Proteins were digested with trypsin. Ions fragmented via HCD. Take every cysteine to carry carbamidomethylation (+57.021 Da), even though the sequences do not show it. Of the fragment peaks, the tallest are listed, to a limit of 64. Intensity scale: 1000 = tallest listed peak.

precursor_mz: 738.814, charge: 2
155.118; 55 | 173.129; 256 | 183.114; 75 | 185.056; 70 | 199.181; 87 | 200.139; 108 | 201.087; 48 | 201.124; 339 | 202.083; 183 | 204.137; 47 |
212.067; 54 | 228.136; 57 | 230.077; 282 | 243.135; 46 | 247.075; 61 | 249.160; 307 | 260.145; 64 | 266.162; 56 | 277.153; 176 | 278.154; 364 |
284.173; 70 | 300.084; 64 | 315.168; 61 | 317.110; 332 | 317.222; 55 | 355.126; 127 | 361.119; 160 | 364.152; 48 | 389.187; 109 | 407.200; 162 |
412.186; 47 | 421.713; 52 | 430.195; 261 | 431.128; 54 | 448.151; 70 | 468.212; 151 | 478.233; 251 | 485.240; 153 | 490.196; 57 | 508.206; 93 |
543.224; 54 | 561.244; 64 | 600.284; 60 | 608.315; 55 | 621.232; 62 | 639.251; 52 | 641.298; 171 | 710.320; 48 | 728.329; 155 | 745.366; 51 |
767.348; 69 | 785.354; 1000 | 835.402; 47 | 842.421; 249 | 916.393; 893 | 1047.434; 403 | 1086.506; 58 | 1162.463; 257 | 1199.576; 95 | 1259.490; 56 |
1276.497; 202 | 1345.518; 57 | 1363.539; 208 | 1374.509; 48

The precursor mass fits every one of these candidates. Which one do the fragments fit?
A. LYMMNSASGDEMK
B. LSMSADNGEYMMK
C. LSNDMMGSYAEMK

Selected: C, LSNDMMGSYAEMK. Matched fragment ions of the b and y series: 4 for A, 4 for B and 14 for C.

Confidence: 0.99
Fragment assignments: y7 (785.35); y8 (916.39); y9 (1047.43); y2 (278.15); b2 (201.12); SND internal (317.11); ND internal (230.08); b4 (430.20); y10 (1162.46); a2 (173.13); y4 (478.23); y12 (1363.54); y11 (1276.50); SN internal (202.08); y5 (641.30); y3 (407.20); NDM internal (361.12); y6 (728.33); y3-H2O (389.19); b2-H2O (183.11); SNDM internal (448.15); y7-H2O (767.35); y2-H2O (260.15); b3 (315.17); DM internal (247.08); y12-H2O (1345.52); y11-NH3 (1259.49); b5-H2O (543.22); AE internal (201.09); y6-H2O (710.32); YAE internal (364.15); b4-H2O (412.19)